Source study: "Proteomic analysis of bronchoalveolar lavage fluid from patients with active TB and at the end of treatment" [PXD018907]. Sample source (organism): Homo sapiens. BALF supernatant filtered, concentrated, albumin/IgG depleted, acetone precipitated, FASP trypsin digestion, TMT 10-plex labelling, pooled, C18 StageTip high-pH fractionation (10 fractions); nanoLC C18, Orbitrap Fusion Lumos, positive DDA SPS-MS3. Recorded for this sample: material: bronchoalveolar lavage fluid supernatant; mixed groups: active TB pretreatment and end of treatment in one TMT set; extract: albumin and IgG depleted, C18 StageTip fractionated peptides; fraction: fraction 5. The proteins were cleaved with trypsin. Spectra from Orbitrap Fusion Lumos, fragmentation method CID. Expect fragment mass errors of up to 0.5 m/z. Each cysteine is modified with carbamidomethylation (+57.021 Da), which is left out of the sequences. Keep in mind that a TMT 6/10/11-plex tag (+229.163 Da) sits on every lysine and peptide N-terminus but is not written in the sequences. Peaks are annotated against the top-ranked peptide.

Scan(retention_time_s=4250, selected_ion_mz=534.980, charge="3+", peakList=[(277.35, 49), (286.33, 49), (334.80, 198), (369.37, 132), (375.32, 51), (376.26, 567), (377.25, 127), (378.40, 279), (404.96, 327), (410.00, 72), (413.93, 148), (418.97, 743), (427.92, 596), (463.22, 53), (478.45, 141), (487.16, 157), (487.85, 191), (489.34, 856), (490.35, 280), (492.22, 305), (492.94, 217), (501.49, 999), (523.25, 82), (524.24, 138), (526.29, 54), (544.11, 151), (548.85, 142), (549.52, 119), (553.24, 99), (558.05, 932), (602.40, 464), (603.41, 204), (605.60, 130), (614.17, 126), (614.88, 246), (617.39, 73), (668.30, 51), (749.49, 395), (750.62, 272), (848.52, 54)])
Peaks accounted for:
ion	m/z
y1	376.26
y2	489.34
y3	602.40
y4	749.49
y4^2+	375.32
y5	848.52
y7^2+	526.29
b3	553.24
b3^2+	277.35
b4	668.30
b4^2+	334.80
b5^2+	378.40
b6^2+	427.92
b7^2+	501.49
b8^2+	558.05
b5-H2O^2+	369.37
b7-H2O^2+	492.22
b8-H2O^2+	548.85
b9-H2O^2+	605.60
b9^2+ or y9-H2O^2+	614.17
y1 M+1	377.25
y2 M+1	490.35
y3 M+1	603.41
Peptide call: Q[+0.9840]GHN[+0.9840]SVFLIK - 0.98
Mods: deamidation on Q1 and deamidation on N4; Cleavages seen: 7 of 9; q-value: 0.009; Protein match: Hemopexin (HPX, P02790)